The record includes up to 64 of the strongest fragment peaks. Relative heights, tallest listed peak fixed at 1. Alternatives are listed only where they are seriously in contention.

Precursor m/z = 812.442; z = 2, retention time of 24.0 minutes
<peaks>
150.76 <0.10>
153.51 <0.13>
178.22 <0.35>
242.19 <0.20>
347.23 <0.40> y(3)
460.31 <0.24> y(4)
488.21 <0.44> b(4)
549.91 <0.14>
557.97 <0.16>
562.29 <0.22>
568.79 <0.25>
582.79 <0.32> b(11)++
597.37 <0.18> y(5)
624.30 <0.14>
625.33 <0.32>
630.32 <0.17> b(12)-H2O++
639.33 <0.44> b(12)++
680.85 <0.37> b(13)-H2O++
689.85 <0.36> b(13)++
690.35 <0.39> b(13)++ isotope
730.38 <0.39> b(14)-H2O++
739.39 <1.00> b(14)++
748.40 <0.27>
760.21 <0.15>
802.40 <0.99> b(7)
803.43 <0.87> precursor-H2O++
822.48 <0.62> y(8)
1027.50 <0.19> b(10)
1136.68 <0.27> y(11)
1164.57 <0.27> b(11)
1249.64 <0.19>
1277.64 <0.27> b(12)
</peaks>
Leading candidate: SREDSVKPGAHLTVK
Reliability: very strong
Other candidates: none found
PTMs: none
Elemental formula: C69H118N22O23
Explained intensity: 76%
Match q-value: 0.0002
Protein: Heterogeneous nuclear ribonucleoprotein A3 (HNRNPA3, P51991)
Position in protein: 112-126
Organism: Homo sapiens
Neutral mass: 1622.869 Da
Peptide ends: one end was not made by the enzyme

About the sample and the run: Sample source (organism): Homo sapiens. Recorded for this sample: material: retinal pigment epithelium, organelle-enriched fraction; clinical group: early AMD (Minnesota Grading System stage 2). Proteolytic enzyme: trypsin. Measured on Orbitrap Fusion Lumos.